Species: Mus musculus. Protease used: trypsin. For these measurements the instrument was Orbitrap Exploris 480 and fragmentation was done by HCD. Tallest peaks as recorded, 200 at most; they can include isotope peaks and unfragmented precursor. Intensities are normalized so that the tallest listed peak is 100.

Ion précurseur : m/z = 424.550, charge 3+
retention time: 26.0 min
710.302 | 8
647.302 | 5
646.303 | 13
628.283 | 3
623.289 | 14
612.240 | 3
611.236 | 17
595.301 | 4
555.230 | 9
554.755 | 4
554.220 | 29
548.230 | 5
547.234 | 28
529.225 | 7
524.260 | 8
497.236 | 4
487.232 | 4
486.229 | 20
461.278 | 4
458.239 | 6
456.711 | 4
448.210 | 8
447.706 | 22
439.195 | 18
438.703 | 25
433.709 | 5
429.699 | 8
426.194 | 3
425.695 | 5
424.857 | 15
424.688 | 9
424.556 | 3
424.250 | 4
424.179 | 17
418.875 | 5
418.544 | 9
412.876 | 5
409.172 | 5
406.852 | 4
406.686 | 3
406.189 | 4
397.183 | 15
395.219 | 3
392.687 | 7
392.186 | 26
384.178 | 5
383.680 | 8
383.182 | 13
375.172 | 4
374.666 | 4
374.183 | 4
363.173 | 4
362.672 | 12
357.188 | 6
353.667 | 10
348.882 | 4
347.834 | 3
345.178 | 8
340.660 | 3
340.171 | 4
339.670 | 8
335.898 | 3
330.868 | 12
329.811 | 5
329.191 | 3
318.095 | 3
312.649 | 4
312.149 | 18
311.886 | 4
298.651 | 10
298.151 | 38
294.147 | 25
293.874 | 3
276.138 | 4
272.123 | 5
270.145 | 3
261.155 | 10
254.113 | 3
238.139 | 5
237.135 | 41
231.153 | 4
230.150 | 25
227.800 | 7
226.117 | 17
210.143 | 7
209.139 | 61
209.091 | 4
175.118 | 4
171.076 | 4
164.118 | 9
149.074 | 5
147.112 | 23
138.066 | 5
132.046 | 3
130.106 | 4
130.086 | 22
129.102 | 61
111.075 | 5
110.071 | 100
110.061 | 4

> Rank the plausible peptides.
AREEHTSTVNK [99%]

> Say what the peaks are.
m/z 110.07: Imm-H
m/z 111.08: Imm-H isotope
m/z 129.10: y1-H2O
m/z 130.09: y1-NH3
m/z 130.11: y1-H2O isotope
m/z 147.11: y1
m/z 261.16: y2
m/z 312.15: b5++
m/z 312.65: b5++ isotope
m/z 329.19: a3
m/z 353.67: b6-H2O++
m/z 357.19: b3
m/z 362.67: b6++
m/z 363.17: b6++ isotope
m/z 397.18: b7-H2O++
m/z 406.19: b7++
m/z 418.54: parent-H2O+++
m/z 418.88: parent-H2O+++ isotope
m/z 447.71: b8-H2O++
m/z 448.21: b8-H2O++ isotope
m/z 456.71: b8++
m/z 458.24: a4
m/z 461.28: y4
m/z 486.23: b4
m/z 487.23: b4 isotope
m/z 497.24: b9-H2O++
m/z 554.76: b10-NH3++
m/z 623.29: b5
Probably co-isolated: HVSDDM[Oxidation]K/2 at m/z 424.18, with b2 237.14, y2 294.15, y3 409.17, b4 439.20, b5 554.22, y5 611.24, y6 710.30